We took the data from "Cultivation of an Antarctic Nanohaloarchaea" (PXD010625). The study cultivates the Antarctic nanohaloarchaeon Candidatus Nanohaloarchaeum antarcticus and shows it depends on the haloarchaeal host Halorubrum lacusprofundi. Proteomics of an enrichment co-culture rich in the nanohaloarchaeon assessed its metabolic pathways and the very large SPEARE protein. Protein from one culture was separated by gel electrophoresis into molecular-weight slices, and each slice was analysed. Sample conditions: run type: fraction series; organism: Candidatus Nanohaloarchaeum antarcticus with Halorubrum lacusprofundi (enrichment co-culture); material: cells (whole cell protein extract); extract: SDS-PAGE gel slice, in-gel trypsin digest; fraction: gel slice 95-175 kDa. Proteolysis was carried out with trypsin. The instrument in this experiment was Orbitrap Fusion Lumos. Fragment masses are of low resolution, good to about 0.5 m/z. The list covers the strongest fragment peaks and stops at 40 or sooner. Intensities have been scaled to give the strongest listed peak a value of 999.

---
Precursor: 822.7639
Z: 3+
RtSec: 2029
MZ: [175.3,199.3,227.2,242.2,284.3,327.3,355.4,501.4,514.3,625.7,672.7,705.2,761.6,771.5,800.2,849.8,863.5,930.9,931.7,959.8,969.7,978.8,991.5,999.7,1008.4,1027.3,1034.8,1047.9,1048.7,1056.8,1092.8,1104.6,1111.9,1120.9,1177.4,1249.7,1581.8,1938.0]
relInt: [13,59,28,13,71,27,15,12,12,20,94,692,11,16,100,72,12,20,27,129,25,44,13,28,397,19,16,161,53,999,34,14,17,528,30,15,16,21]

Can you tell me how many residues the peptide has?
Length: 23 residues.

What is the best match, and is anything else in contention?
  LIGAPPGYVGYEQGGYLTEAVRR, high

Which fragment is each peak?
y(19)²⁺ at 1056.8, y(21)²⁺ at 1120.9, y(18)²⁺ at 1008.4, y(19)-H2O²⁺ or y(19)-NH3²⁺ at 1047.9, y(17)²⁺ at 959.8, y(14)²⁺ at 800.2, y(18)³⁺ at 672.7, y(15)²⁺ at 849.8, b(3) at 284.3, a(2) at 199.3, y(22)²⁺ at 1177.4, b(2) at 227.2, a(4) at 327.3, a(19) at 1938.0, y(11) at 1249.7

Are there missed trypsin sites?
1; cleavage was missed after R22.

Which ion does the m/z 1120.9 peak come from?
The ion observed at m/z 1120.9 is y(21)²⁺. It represents the last 21 residues (GAPPGYVGYEQGGYLTEAVRR), charge 2+.

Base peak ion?
mz=1056.8; ion=y(19)²⁺; description=the last 19 residues (PPGYVGYEQGGYLTEAVRR), charge 2+